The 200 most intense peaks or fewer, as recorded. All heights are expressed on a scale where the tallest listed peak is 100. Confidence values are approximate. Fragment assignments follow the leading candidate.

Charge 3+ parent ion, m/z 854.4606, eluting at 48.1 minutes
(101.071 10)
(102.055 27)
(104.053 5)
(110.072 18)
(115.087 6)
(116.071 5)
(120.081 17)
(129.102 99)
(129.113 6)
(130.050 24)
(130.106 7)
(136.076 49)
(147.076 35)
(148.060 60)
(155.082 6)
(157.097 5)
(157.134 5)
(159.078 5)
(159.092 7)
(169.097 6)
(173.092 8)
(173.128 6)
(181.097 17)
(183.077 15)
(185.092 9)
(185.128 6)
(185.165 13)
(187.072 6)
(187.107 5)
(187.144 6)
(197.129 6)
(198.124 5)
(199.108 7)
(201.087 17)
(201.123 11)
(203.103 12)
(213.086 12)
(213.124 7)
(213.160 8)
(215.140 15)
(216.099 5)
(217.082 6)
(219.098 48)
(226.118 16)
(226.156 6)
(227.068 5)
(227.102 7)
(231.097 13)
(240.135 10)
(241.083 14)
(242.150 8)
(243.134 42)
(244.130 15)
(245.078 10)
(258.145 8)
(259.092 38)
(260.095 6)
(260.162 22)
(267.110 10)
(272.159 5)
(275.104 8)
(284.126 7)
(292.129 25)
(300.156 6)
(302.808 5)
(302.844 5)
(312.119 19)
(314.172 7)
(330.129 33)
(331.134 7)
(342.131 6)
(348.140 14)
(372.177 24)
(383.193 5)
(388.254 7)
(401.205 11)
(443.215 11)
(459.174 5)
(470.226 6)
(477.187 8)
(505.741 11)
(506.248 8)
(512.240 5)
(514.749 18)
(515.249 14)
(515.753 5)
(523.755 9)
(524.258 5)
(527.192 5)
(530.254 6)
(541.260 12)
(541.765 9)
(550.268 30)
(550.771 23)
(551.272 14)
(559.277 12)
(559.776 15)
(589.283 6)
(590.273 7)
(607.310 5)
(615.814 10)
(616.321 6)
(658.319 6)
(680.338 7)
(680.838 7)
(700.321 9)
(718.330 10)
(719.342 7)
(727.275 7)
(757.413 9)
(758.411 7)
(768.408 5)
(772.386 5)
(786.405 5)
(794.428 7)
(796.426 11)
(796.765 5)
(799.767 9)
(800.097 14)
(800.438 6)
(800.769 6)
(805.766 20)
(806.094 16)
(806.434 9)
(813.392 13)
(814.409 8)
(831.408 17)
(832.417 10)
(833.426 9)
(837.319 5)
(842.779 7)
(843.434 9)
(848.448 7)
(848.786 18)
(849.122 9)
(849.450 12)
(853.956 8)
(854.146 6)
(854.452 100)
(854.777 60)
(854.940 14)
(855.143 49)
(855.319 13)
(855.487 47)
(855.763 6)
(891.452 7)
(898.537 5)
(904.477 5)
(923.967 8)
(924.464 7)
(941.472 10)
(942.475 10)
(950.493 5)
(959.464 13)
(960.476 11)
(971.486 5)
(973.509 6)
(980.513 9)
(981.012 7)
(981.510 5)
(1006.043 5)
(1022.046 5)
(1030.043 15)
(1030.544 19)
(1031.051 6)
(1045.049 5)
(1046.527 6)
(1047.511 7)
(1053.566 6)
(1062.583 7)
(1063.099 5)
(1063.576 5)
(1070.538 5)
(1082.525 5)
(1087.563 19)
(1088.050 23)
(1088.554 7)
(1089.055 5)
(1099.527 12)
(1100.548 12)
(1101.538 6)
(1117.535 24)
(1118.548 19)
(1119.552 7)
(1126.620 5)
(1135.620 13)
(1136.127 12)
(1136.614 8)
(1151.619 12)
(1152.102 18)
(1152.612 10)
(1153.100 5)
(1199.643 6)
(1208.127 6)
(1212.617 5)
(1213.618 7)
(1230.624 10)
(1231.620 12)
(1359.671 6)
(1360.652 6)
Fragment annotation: 101.071 -> Q immonium; 102.055 -> E immonium; 129.113 -> R immonium; 130.050 -> y(1)-17; 136.076 -> Y immonium; 147.076 -> y(1); 242.150 -> y(2)-18; 243.134 -> y(2)-17; 260.162 -> y(2); 275.104 -> b(2)-17; 292.129 -> b(2); 388.254 -> y(3); 443.215 -> internal-DLVD; 757.413 -> y(19)^3+; 800.097 -> y(20)^3+; 800.438 -> y(20)^3+ 13C; 800.769 -> y(20)^3+ 13C2; 848.448 -> precursor-18^3+; 848.786 -> precursor-17^3+; 849.122 -> precursor-17^3+ 13C; 849.450 -> precursor-17^3+ 13C2; 854.452 -> precursor^3+; 898.537 -> y(15)^2+; 923.967 -> b(15)^2+; 924.464 -> b(15)^2+ 13C; 980.513 -> b(16)^2+; 981.012 -> b(16)^2+ 13C; 981.510 -> b(16)^2+ 13C2; 1030.043 -> b(17)^2+; 1030.544 -> b(17)^2+ 13C; 1031.051 -> b(17)^2+ 13C2; 1087.563 -> b(18)^2+; 1126.620 -> y(19)-18^2+; 1135.620 -> y(19)^2+; 1136.127 -> y(19)^2+ 13C; 1151.619 -> b(19)^2+; 1199.643 -> y(20)^2+; 1208.127 -> b(20)^2+
Top hit: YQTEEDKKNVVRLQDLVDKLQ
Reliability: probable, 90%
Calculated monoisotopic mass: 2560.3497 Da
Precursor neutral mass: 2560.360 Da
Residues whose order the peaks leave open: T3-D6, K7-D15

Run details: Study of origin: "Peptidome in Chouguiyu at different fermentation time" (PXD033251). The sample was prepared from Siniperca chuatsi. The sample: material: fermented fish (Chouguiyu); treatment: spontaneous fermentation; time: 8 days fermentation; extract: peptide extract (0.01 M HCl, ethanol deproteinised). The peptides were measured without protease digestion. The measurements used Q Exactive HF as the mass spectrometer and HCD for fragmentation.